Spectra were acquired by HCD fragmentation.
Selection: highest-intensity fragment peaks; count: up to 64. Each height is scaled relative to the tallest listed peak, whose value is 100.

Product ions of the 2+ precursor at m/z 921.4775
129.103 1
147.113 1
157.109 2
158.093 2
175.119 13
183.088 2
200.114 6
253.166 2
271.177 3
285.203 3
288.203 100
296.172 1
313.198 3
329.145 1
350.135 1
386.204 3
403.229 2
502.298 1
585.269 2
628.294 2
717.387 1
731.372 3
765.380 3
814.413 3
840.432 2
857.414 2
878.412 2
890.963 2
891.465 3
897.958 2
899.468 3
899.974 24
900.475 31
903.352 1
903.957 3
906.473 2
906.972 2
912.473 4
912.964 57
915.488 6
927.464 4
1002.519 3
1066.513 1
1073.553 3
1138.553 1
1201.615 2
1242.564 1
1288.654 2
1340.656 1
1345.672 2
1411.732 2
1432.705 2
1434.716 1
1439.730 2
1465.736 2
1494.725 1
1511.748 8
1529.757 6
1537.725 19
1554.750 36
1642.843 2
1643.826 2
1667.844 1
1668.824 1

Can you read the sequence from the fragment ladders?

The precursor is at m/z 921.4775, its charge is 2+, and its neutral mass is 1840.940 Da.

With water plus a proton (19.018) as the starting point, the y ladder from the C-terminus reads:
y1 175.119: +156.101 = R
y2 288.203: +113.084 = L/I
y3 403.229: +115.026 = D
y4 502.298: +99.069 = V
y? 717.387: +215.089 = tentatively N + T, or Q + S, order unknown
y? 915.488: +198.101 = tentatively P + T, order unknown
y? 1002.519: +87.031 = S
y? 1073.553: +71.034 = A
y? 1201.615: +128.062 = tentatively Q, or A + G, order unknown
y? 1288.654: +87.039 = S
y? 1345.672: +57.018 = G
y? 1432.705: +87.033 = S
y? 1529.757: +97.052 = P
y? 1642.843: +113.086 = L/I
From the last y ion up to MH+: 199.10 = tentatively A + Q, order unknown

b-ion ladder, read starting at the N-terminus, from a single proton (1.007):
b? 200.114: +199.107 = tentatively A + Q, order unknown
b? 313.198: +113.084 = L/I
b? 840.432: +527.234 = an open gap
b? 927.464: +87.032 = S
b? 1340.656: +413.192 = an open gap
b? 1439.730: +99.074 = V
b? 1554.750: +115.020 = D
b? 1667.844: +113.094 = L/I
The whole peptide (MH+ - H2O) lies 156.09 above the last b ion, matching R

The steps fix [199.107 Da]LPSGS[128.062 Da]AS[198.101 Da][215.089 Da]VDLR, where a mass stands for residues that they leave open. L = Leu or Ile.

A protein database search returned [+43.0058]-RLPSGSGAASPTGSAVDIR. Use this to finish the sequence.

Gap 199.107 -> [+43.0058]-R (199.107)
Gap 128.062 -> GA (128.059)
Gap 198.101 -> PT (198.100)
Gap 215.089 -> GSA (215.091)
Calculated mass 1840.939 Da; observed 1840.940 Da.

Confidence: 99%
Peak identities: 157.109 -> y1-H2O | 158.093 -> y1-NH3 | 175.119 -> y1 | 200.114 -> b1 | 271.177 -> y2-NH3 | 285.203 -> a2 | 288.203 -> y2 | 296.172 -> b2-NH3 | 313.198 -> b2 | 329.145 -> int. PSGS | 386.204 -> y3-NH3 | 403.229 -> y3 | 502.298 -> y4 | 717.387 -> y7 | 765.380 -> y17^2+ | 840.432 -> b9 | 899.468 -> a10 | 912.473 -> p-H2O^2+ | 912.964 -> p-NH3^2+ | 915.488 -> y9 | 927.464 -> b10 | 1002.519 -> y10 | 1073.553 -> y11 | 1201.615 -> y13 | 1288.654 -> y14 | 1340.656 -> b15 | 1345.672 -> y15 | 1411.732 -> a16 | 1432.705 -> y16 | 1439.730 -> b16 | 1511.748 -> y17-H2O | 1529.757 -> y17 | 1537.725 -> b17-NH3 | 1554.750 -> b17 | 1642.843 -> y18 | 1667.844 -> b18